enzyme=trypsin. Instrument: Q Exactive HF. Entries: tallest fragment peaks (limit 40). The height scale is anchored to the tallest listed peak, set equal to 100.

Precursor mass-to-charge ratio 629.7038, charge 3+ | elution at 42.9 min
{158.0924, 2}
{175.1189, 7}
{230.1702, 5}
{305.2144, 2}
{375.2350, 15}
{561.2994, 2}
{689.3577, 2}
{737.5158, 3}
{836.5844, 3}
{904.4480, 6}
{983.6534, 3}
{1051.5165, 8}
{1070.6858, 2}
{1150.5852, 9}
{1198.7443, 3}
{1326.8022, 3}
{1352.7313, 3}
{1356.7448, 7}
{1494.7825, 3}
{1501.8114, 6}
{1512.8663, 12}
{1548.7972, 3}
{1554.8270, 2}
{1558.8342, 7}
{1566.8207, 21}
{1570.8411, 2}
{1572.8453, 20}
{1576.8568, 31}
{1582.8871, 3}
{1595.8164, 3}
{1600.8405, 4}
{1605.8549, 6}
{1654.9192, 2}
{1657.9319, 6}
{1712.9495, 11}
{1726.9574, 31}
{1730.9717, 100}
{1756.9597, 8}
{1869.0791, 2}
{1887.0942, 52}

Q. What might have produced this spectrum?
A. (+304.21)-K(+304.21)VFSQQADLSR
Match probability: 99%

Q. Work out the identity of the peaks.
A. 175.1189 y1 +R, 375.2350 y3 +LS, 561.2994 y5 +AD, 689.3577 y6 +Q, 904.4480 y8 +SQ, 1051.5165 y9 +F, 1150.5852 y10 +V, 737.5158 b1 +(+304.21)-K(+304.21), 836.5844 b2 +V, 983.6534 b3 +F, 1070.6858 b4 +S, 1198.7443 b5 +Q, 1326.8022 b6 +Q, 1512.8663 b8 +AD, 158.0924 y1-NH3, 1887.0942 p, 305.2144 cleaved tag

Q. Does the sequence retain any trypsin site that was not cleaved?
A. 1, on the C-terminal side of K1.